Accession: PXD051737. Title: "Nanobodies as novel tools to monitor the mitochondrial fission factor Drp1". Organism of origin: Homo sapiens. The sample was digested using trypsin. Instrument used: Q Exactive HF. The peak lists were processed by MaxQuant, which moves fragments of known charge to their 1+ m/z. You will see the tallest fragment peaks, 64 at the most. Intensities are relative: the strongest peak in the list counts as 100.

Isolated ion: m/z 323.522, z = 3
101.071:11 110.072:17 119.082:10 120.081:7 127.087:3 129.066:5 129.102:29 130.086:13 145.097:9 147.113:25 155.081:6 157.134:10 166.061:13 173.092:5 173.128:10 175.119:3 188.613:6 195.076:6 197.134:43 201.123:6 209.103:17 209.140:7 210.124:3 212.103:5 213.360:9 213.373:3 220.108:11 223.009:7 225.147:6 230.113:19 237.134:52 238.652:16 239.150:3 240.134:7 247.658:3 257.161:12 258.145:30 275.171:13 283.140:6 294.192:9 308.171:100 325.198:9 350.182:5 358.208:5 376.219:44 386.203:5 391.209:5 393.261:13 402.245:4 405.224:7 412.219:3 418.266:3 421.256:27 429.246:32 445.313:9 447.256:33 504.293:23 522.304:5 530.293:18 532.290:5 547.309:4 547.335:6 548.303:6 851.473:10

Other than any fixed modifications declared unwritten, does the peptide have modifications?
Nope.

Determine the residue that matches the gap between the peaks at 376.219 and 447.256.
That is a gap of 71.037, so it matches alanine (A) (residue mass 71.037).

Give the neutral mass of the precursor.
967.544 Da, found by subtracting 1.00728 from the m/z and multiplying the difference by 3.

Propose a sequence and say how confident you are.
VHAITATQK, 99%

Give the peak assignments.
101.071 -> immonium Q; 110.072 -> immonium H; 129.102 -> y1-H2O; 130.086 -> y1-NH3; 145.097 -> TA-CO internal; 147.113 -> y1; 155.081 -> TA-H2O internal; 173.092 -> TA internal; 188.613 -> y3^2; 209.103 -> HA internal; 209.140 -> a2; 212.103 -> TQ-H2O internal; 230.113 -> TQ internal; 237.134 -> b2; 257.161 -> y2-H2O; 258.145 -> y2-NH3; 275.171 -> y2; 308.171 -> b3; 358.208 -> y3-H2O; 376.219 -> y3; 393.261 -> a4; 421.256 -> b4; 429.246 -> y4-H2O; 447.256 -> y4; 504.293 -> b5-H2O; 522.304 -> b5; 530.293 -> y5-H2O; 548.303 -> y5; 851.473 -> y8-H2O

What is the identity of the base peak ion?
The peak at m/z 308.171 is the ion b3, which here means the first 3 residues (VHA), charge 1+.